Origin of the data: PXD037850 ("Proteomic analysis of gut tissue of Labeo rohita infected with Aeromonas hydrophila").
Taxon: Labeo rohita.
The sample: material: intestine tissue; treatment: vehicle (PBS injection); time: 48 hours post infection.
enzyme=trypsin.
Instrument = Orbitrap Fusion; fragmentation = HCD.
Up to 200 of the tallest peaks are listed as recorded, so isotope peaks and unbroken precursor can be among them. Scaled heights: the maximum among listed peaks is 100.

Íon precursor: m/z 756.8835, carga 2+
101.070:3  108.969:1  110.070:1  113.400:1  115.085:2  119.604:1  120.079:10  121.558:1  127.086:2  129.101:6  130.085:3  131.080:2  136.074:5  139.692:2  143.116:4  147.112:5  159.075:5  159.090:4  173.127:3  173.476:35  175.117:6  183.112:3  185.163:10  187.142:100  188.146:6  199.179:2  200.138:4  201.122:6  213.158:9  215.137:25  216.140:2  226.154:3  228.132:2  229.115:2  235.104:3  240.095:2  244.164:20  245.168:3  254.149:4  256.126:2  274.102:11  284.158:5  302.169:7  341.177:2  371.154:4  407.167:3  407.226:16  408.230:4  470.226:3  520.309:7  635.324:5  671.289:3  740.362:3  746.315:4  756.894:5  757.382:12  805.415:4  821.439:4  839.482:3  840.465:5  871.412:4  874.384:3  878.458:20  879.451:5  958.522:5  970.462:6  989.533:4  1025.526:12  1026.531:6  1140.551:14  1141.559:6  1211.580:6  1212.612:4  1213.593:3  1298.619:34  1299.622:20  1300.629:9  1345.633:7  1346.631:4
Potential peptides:
#1 TISADFGSVDIYPK (0.99)
Elemental formula: C69H105N15O23
Calculated monoisotopic mass: 1511.7508 Da
Explained intensity: 66%
Backbone bonds with an ion: 10 of 13
Protein match: Very-long-chain 3-oxoacyl-reductase-B-like protein (ROHU_001473, A0A498MW42)
Order taken from the database: T1-I2, S8-D10
What each peak is:
- y1, 147.112
- y2, 244.164
- y3, 407.226
- y4, 520.309
- y7, 821.439
- y8, 878.458
- y9, 1025.526
- y10, 1140.551
- y11, 1211.580
- y12, 1298.619
- b2, 215.137
- b3, 302.169
- y1-H2O, 129.101
- y1-NH3, 130.085
- y2-H2O, 226.154
- b3-H2O, 284.158
- b5-H2O, 470.226
- a2, 187.142
- int(SA-CO), 131.080
- int(SA), 159.075
- int(IS-CO), 173.127
- int(IS-H2O), 183.112
- int(IS), 201.122
- int(DI), 229.115
- int(SAD), 274.102
- imm F, 120.079
- imm Y, 136.074
- a2 iso1, 188.146
- b2 iso1, 216.140
- y2 iso1, 245.168
- y3 iso1, 408.230
- y9 iso1, 1026.531
- y10 iso1, 1141.559
- y12 iso1, 1299.622
- y12 iso2, 1300.629